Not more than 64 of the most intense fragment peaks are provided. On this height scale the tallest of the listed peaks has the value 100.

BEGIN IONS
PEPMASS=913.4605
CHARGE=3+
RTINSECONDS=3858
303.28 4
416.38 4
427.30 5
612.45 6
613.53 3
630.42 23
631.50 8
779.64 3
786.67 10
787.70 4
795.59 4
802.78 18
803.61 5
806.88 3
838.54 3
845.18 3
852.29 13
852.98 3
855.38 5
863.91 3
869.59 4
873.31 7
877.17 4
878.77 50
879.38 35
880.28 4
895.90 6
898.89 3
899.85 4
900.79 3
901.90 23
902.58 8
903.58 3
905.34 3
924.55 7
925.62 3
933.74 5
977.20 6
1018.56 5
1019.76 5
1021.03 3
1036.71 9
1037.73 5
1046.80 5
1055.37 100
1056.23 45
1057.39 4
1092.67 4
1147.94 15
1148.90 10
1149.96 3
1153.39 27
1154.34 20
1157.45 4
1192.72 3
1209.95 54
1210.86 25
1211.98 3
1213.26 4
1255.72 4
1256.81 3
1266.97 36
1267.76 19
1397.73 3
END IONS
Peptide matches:
1. SPIEPSALEPAYYQGVYSRPVLNTS - secure
Modifications: none; Molecular formula: C124H188N30O40; Calculated mass: 2737.3599 Da; Mass error: -0.1 ppm; Bonds covered: 14 of 24; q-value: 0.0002; Protein match: Hepatocyte nuclear factor 3-alpha (FOXA1, P55317); Organism: Homo sapiens; Residues whose order the peaks leave open: S1-E4, P5-L8, P10-A11, Y13-Q14, P20-V21, T24-S25
Annotated peaks:
- 303.28: y3-H2O
- 416.38: y4-H2O
- 427.30: b4
- 612.45: y6-H2O
- 613.53: y6-H2O iso1
- 630.42: y6
- 631.50: y6 iso1
- 786.67: y7
- 787.70: y7 iso1
- 795.59: b8
- 802.78: b15^2
- 852.29: b16^2
- 924.55: b9
- 925.62: b9 iso1
- 933.74: b17^2
- 977.20: b18^2
- 1018.56: y9-H2O
- 1036.71: y9
- 1037.73: y9 iso1
- 1055.37: b19^2
- 1092.67: b11
- 1147.94: y21-H2O^2
- 1153.39: b21^2
- 1192.72: y11
- 1209.95: b22^2
- 1255.72: b12
- 1256.81: b12 iso1
- 1266.97: b23^2

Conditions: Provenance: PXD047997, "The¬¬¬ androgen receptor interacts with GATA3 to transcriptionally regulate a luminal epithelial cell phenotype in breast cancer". Taxonomy: Homo sapiens. The sample: material: breast cancer cell line chromatin; extract: chromatin immunoprecipitation (RIME). The peptides come from proteins digested with trypsin. Fragment spectra were generated by CID and measured on LTQ Orbitrap Velos. MS2 resolution: low (0.5 m/z tolerance).